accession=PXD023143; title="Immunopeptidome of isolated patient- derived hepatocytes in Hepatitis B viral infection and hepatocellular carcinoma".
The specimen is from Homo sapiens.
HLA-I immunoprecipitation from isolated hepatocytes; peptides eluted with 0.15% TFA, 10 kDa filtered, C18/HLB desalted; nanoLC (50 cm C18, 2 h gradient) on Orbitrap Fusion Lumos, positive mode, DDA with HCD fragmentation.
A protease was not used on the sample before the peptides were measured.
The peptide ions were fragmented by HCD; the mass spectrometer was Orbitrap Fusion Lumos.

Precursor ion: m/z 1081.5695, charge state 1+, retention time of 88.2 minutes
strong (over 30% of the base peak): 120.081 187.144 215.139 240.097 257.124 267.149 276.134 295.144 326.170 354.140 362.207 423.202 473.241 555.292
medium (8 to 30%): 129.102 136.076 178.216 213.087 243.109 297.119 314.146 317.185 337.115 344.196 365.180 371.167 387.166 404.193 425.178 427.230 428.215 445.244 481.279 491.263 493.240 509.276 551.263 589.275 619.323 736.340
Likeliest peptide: TLFFQQNAL (confidence 0.99)
Modified residues: none
Chemical formula: C51H76N12O14
Theoretical neutral mass: 1080.5604 Da
Mass error: +1.7 ppm
Share of listed intensity explained: 47%
Bond coverage: 5 of 8
Source protein: Tyrosine-protein phosphatase non-receptor type 2 (PTPN2, P17706)
Precursor neutral mass: 1080.562 Da
Order not fixed by the main ion series: T1-L2, N7-L9
Fragment ions: 120.081: F immonium, 187.144: a2, 215.139: b2, 314.146: int. QNA, 317.185: y3, 362.207: b3, 371.167: int. QQN, 404.193: int. FQQ, 423.202: int. FFQ, 427.230: y4-H2O, 428.215: y4-NH3, 445.244: y4, 481.279: a4, 491.263: b4-H2O, 509.276: b4, 551.263: int. FFQQ, 619.323: b5-H2O